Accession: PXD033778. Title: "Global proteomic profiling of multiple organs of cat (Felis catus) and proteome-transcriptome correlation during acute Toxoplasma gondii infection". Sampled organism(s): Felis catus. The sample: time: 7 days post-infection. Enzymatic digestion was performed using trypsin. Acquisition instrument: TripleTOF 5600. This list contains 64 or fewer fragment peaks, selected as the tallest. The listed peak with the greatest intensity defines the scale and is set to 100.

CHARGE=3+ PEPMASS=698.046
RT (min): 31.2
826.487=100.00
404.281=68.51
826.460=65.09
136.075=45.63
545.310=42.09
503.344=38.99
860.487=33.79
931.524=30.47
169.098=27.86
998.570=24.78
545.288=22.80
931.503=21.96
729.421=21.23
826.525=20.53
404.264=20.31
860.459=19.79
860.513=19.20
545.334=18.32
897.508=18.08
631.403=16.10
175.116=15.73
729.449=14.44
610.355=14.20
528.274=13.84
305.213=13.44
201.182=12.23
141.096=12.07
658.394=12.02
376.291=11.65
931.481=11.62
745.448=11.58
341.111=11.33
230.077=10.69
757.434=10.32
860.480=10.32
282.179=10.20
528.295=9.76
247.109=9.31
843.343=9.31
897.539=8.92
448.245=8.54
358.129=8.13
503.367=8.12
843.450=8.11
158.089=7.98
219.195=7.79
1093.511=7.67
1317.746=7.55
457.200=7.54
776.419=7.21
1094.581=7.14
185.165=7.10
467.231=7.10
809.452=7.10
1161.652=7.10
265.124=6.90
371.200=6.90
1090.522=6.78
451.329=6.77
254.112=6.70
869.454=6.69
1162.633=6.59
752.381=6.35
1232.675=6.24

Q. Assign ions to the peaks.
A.
mz,ion
175.116,y1 +R
448.245,y4 +SSV
545.310,y5 +P
658.394,y6 +L
729.421,y7 +A
826.487,y8 +P
897.508,y9 +A
998.570,y10 +T
1232.675,y12 +AY
404.281,b1 +(+304.21)-V
503.344,b2 +V
631.403,b3 +Q
745.448,b4 +N
860.480,b5 +D
931.524,b6 +A
1094.581,b7 +Y
528.274,y5-17
809.452,y8-17
843.450,b5-17
376.291,a1
169.098,AP internal
230.077,ND internal
282.179,PAL internal
136.075,Imm-Y
305.213,cleaved tag

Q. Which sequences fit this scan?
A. (+304.21)-VVQNDAYTAPALPSSVR 99%

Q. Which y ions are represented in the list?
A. y1, y4, y5, y6, y7, y8, y9, y10 and y12.

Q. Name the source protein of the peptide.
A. RRM domain-containing protein (POLDIP3, A0ABI7YP45), residues 230 to 246.